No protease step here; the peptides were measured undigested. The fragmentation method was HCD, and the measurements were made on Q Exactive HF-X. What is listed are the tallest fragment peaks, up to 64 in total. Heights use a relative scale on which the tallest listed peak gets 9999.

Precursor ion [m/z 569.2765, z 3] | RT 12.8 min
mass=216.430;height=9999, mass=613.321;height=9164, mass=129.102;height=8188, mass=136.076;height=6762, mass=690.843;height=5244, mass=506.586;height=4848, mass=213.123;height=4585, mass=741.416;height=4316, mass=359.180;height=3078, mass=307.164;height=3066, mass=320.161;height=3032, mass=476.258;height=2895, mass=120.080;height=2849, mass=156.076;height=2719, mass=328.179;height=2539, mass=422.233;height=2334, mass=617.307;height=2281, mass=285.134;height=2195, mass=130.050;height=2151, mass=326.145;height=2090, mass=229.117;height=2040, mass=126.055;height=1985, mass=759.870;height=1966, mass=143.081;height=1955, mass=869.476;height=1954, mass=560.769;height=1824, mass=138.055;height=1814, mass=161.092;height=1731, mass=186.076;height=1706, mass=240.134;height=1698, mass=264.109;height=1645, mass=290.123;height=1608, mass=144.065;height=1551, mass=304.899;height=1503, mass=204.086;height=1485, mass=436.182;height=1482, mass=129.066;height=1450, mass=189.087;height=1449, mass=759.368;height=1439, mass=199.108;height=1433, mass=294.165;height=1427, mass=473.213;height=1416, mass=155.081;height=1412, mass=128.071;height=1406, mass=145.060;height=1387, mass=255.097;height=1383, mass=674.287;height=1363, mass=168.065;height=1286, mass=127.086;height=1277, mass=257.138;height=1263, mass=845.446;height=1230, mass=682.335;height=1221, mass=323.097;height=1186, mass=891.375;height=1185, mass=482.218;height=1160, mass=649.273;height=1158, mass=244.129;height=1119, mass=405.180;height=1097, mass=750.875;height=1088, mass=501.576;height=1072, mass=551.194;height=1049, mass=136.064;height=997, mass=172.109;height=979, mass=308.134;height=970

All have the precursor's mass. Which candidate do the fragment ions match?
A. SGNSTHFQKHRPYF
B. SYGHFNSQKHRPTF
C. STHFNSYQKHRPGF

Choice C (STHFNSYQKHRPGF). For the b and y ions, the match counts are 1 for A, 0 for B and 13 for C.

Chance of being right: 0.99
Annotation:
m/z 613.32: y5
m/z 136.08: imm. Y
m/z 690.84: y11++
m/z 506.59: y12+++
m/z 741.42: y6
m/z 307.16: y5++
m/z 320.16: y3
m/z 476.26: y4
m/z 120.08: imm. F
m/z 617.31: y10++
m/z 326.15: b3
m/z 759.87: y12++ 13C
m/z 869.48: y7
m/z 161.09: a2
m/z 189.09: b2
m/z 759.37: y12++
m/z 473.21: b4
m/z 674.29: b6
m/z 682.34: y11-NH3++
m/z 308.13: b3-H2O